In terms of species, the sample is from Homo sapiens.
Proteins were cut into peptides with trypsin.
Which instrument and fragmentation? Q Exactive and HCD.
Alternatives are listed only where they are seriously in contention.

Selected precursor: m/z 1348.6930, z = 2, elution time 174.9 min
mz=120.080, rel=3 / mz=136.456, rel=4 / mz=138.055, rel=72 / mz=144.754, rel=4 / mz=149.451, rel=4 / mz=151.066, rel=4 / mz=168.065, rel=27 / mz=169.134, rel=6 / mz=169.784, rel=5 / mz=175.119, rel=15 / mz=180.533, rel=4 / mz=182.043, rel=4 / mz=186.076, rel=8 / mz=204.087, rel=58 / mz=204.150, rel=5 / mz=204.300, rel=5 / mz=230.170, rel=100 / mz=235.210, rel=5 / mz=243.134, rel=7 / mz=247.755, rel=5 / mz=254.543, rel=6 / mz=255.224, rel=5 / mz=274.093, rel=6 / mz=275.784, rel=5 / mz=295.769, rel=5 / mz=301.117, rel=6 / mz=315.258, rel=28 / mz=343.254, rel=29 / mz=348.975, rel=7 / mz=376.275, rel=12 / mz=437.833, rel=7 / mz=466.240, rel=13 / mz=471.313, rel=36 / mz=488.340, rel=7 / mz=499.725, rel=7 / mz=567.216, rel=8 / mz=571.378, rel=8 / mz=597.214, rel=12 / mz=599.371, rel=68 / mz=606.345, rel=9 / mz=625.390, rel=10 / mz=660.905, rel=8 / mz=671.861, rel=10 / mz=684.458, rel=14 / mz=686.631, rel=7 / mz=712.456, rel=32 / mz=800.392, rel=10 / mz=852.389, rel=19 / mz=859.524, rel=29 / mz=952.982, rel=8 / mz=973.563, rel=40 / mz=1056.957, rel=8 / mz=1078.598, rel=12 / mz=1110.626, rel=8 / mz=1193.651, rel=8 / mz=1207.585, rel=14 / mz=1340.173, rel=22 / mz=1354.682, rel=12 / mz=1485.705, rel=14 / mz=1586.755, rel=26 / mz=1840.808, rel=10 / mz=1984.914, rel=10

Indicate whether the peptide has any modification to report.
Yes, a TMT 6/10/11-plex tag on the N-terminus.

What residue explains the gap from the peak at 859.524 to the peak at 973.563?
Taking the difference yields 114.039, in agreement with asparagine (N), residue mass 114.043.

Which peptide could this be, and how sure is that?
(tmt)-LQQLFNHTMFILEQEEYQR
Probability correct: 99%

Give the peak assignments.
y1: 175.119
y3: 466.240
y6: 852.389
y11: 1485.705
y12: 1586.755
y15: 1984.914
b1: 343.254
b2: 471.313
b3: 599.371
b4: 712.456
b5: 859.524
b6: 973.563
b7: 1110.626
b9^2+: 671.861
a1: 315.258
a3: 571.378
a4: 684.458
prec-NH3^2+: 1340.173
LE internal: 243.134
imm(F): 120.080
whole tag: 230.170

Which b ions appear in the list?
b1, b2, b3, b4, b5, b6, b7 and b9.